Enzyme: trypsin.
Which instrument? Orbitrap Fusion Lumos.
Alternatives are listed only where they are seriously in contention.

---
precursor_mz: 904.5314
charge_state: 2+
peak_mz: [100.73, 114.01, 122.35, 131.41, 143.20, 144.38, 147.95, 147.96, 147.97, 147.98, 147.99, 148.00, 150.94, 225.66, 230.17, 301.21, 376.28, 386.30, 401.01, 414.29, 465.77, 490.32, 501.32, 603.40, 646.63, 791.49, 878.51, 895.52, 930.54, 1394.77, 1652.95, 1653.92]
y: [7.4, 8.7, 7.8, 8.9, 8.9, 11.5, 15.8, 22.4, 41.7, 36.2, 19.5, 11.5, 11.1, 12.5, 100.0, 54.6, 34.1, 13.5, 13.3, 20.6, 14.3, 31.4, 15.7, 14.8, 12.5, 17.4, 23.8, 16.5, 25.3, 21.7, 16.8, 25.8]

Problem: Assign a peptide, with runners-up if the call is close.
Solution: [+229.1629]-AISTGSLASSTLNK[+229.1629]
ID confidence: 0.99

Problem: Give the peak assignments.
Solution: whole tag (230.17), b1 (301.21), y1 (376.28), a2 (386.30), b2 (414.29), y2 (490.32), b3 (501.32), y3 (603.40), y5 (791.49), y6 (878.51), precursor-H2O++ (895.52), b8 (930.54), y12 (1394.77)